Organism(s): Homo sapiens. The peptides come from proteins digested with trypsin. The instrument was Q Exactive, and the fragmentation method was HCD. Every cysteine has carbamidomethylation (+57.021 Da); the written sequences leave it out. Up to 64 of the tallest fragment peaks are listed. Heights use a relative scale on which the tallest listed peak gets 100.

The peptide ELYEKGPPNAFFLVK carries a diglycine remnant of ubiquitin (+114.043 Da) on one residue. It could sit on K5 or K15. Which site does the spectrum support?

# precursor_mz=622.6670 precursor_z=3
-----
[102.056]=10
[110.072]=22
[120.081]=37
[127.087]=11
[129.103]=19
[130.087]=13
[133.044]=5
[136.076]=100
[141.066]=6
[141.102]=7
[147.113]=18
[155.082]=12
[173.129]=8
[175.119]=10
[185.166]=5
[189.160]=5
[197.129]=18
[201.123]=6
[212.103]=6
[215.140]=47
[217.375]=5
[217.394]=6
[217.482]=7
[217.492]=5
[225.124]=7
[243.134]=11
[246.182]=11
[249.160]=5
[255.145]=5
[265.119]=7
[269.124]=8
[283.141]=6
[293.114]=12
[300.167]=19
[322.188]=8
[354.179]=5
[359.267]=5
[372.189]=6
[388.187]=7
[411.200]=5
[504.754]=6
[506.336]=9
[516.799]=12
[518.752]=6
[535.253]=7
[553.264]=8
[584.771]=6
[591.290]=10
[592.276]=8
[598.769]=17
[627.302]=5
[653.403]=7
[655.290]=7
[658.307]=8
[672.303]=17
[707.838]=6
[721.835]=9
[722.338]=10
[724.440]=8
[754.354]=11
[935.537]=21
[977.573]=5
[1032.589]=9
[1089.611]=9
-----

K5 accounts for y1 at 147.113, y9^2 at 516.799 and y8 at 935.537, which K15 cannot do. The location is K5: ELYEK(gg)GPPNAFFLVK.

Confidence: near certain, 99%
Peak labels:
  147.113 y1
  246.182 y2
  359.267 y3
  506.336 y4
  653.403 y5
  724.440 y6
  935.537 y8
  1032.589 y9
  516.799 y9^2
  1089.611 y10
  243.134 b2
  129.103 y1-H2O
  130.087 y1-NH3
  225.124 b2-H2O
  388.187 b3-H2O
  102.056 a1
  215.140 a2
  127.087 internal GP-CO
  155.082 internal GP
  212.103 internal PN
  265.119 internal YE-CO
  283.141 internal PNA
  293.114 internal YE
  300.167 internal K(gg)G
  354.179 internal EK(gg)-H2O
  372.189 internal EK(gg)
  535.253 internal YEK(gg)
  592.276 internal YEK(gg)G
  120.081 imm F
  136.076 imm Y